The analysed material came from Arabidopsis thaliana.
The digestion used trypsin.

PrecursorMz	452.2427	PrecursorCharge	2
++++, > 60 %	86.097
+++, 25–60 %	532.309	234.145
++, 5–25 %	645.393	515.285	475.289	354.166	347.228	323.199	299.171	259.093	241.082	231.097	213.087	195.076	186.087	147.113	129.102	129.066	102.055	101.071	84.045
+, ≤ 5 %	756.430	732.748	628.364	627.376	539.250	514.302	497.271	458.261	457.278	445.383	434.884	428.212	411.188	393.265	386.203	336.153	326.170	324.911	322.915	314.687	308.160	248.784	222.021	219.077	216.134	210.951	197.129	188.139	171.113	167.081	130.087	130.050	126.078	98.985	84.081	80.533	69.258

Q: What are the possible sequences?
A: EELGQLSK 99%

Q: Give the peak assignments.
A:
E-H2O immonium 84.05
K-NH3 immonium 84.08
L/I immonium 86.10
Q immonium 101.07
a1 102.06
y1-H2O 129.10
y1-NH3 130.09
y1 147.11
internal-LG 171.11
internal-GQ 186.09
y2-H2O 216.13
a2 231.10
y2 234.15
b2-H2O 241.08
b2 259.09
internal-LGQ 299.17
y6-NH3++ 314.69
y6++ 323.20
y3 347.23
b3-H2O 354.17
internal-GQLS 386.20
b4-H2O 411.19
internal-ELGQ 428.21
y4-H2O 457.28
y4-NH3 458.26
y4 475.29
y5-H2O 514.30
y5-NH3 515.29
y5 532.31
b5-H2O 539.25
y6-NH3 628.36
y6 645.39
y7-H2O 756.43

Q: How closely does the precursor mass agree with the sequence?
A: Error in ppm: -0.1 (calculated m/z 452.2427).